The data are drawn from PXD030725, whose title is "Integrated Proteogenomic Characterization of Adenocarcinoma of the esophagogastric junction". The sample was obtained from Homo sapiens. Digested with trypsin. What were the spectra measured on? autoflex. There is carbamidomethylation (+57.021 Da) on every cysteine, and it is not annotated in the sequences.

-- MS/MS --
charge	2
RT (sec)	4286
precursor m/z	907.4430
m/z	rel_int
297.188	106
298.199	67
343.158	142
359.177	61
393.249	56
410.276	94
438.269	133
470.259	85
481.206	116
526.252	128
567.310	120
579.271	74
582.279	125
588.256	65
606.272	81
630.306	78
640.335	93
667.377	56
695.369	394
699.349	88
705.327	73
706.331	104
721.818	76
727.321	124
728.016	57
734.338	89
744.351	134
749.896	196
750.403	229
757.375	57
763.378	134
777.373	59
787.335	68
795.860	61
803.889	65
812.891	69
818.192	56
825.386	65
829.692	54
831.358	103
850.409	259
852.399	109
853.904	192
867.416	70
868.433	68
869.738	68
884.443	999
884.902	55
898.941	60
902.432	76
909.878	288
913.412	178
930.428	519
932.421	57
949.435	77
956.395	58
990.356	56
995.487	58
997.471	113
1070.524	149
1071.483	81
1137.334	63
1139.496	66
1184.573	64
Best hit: VNESSLNWPQLENIGN (prob. 85%); or other (prob. 15%)
PTMs: none; Monoisotopic mass: 1812.8642 Da; Mass error: +4.0 ppm; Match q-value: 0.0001; Protein: Calponin-3 (CNN3, Q15417); Residues: 73-88; Order not shown by the fragments: V1-E3, S4-L6, P9-N16
Labelled peaks:
ion	m/z
b3	343.158
internal-LENI	470.259
b6	630.306
internal-PQLENI	695.369
b7-NH3	727.321
b7	744.351
y8-NH3	867.416
y8	884.443
a8	902.432
b8	930.428
y9	1070.524
y10	1184.573